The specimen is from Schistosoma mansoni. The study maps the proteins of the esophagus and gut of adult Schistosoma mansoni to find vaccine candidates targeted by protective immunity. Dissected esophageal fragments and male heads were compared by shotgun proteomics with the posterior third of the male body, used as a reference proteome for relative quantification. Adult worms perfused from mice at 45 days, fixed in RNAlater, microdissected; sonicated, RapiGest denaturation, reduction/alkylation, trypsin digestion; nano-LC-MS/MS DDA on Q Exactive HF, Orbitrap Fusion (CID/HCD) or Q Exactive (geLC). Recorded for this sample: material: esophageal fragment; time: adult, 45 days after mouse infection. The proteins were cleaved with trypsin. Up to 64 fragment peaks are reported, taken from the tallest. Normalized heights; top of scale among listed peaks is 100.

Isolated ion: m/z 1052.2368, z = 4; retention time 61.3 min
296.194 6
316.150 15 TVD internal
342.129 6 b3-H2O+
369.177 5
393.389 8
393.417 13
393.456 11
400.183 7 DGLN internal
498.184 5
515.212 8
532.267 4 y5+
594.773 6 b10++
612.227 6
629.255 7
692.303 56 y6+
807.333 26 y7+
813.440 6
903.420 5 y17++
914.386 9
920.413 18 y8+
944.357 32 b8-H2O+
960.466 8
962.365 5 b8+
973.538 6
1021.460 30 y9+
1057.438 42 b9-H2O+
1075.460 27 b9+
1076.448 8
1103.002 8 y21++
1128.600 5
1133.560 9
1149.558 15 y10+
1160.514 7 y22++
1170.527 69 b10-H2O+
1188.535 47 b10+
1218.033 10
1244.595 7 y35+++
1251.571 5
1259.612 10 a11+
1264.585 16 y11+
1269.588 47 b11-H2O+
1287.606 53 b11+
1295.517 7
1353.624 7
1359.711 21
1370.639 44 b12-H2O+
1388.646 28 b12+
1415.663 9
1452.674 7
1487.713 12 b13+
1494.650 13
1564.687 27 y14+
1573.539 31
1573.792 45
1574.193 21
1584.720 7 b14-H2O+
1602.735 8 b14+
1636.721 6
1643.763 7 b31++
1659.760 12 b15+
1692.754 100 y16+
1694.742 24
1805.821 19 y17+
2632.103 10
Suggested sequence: ETEDTDDRILVTVDGLNDDGNLIGAANDDKTLDC[Carbamidomethyl]NAEAK
Probability: 0.99
Other possibilities: none found
Mods: carbamidomethylation on C34; Chemical formula: C170H277N49O73S; Explained intensity: 71%; Precursor neutral mass: 4204.918 Da; Residues whose order the peaks leave open: E1-D4, T5-R8, L16-N17, D19-L22, G24-A25, A26-D28, N35-K39